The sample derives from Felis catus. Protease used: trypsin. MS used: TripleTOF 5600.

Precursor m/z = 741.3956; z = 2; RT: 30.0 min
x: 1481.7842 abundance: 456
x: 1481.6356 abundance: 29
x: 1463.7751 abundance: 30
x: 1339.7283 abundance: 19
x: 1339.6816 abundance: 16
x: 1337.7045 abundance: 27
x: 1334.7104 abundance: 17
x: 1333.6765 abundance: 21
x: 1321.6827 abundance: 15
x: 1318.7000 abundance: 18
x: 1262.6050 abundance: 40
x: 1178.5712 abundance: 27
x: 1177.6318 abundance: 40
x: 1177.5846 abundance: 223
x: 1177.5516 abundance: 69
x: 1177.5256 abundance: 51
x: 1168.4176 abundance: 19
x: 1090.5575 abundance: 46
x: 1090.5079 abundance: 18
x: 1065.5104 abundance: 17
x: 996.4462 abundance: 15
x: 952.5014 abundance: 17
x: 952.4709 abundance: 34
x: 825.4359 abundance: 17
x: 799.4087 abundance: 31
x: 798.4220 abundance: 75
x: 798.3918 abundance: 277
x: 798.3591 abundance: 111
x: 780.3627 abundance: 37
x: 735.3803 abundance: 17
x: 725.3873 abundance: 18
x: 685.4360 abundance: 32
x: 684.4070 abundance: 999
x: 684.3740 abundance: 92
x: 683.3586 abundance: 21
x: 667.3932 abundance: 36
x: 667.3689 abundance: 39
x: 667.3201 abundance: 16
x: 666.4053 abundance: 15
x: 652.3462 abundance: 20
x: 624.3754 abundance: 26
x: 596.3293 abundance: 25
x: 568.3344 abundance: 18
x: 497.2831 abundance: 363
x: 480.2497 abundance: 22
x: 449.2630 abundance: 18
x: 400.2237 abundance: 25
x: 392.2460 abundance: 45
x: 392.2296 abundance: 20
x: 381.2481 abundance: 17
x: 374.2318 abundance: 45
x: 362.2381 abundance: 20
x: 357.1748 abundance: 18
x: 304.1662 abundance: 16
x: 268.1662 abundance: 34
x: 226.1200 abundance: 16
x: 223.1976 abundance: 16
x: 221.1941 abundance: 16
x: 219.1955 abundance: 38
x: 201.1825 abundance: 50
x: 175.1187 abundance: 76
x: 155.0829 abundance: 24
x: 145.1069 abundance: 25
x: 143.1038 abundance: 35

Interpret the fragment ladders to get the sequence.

Charge 2+ and m/z 741.3956 put the neutral mass of the precursor at 1480.777 Da.

y-ion series, C-terminus onward, starting at 19.018 (water plus a proton):
y1 175.1187: +156.1009 = R
y2 304.1662: +129.0475 = E
y 684.4070: +380.2408 = a stretch of undetermined residues
y 1090.5575: +406.1505 = a stretch of undetermined residues
From the last y ion to the intact peptide (MH+): 391.23 = S with the terminal +304.21

b ladder from the N-terminus, baseline proton = 1.007:
b1 392.2460: +391.2387 = S with the terminal +304.21
b2 449.2630: +57.0170 = G
b3 596.3293: +147.0663 = F
b4 683.3586: +87.0293 = S
b5 798.3918: +115.0332 = D
b7 952.4709: +154.0791 = possibly G + P

Across the two ladders, b 952.4709 to the complement of y 304.1662: 226.15 = possibly L/I + L/I

The steps fix (+304.21)-SGFSD[154.0791 Da][226.15 Da]ER, where a mass stands for residues that they leave open.

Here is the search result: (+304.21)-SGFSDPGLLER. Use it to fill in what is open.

The gap of 154.0791 is PG, calculated 154.074.
The gap of 226.15 is LL, calculated 226.168.
Whole peptide: calculated 1480.783 Da, measured 1480.777.

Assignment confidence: near certain
Peak identities:
175.12	y(1)
304.17	y(2)
684.41	y(6)
400.22	y(7)^2
1090.56	y(10)
392.25	b(1)
449.26	b(2)
596.33	b(3)
683.36	b(4)
798.39	b(5)
952.47	b(7)
666.41	y(6)-H2O
667.37	y(6)-NH3
568.33	a(3)
155.08	internal-PG
268.17	internal-PGL
381.25	internal-PGLL